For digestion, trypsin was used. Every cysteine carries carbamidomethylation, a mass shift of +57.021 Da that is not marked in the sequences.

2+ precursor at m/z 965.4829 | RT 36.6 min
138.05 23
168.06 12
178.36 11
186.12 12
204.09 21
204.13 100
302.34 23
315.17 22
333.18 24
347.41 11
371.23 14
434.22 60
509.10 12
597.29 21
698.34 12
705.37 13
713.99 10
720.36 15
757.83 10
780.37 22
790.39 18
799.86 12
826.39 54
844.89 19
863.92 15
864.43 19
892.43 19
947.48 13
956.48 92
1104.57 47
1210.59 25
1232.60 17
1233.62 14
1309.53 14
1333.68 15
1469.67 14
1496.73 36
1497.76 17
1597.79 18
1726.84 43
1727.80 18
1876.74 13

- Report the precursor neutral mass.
  1928.951 Da, the result of (m/z minus 1.00728) times 2.

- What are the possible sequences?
  IKEYADRVEGATYTEGK (prob. 0.99)

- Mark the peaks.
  [(204.13, "y(2)"), (333.18, "y(3)"), (434.22, "y(4)"), (597.29, "y(5)"), (698.34, "y(6)"), (826.39, "y(8)"), (1210.59, "y(11)"), (780.37, "y(14)(2+)"), (844.89, "y(15)(2+)"), (371.23, "b(3)"), (720.36, "b(6)"), (1104.57, "b(9)"), (1333.68, "b(12)"), (1496.73, "b(13)"), (1597.79, "b(14)"), (1726.84, "b(15)"), (863.92, "b(15)(2+)"), (892.43, "b(16)(2+)"), (186.12, "y(2)-H2O"), (315.17, "y(3)-H2O"), (790.39, "b(14)-H2O(2+)"), (956.48, "precursor-H2O(2+)")]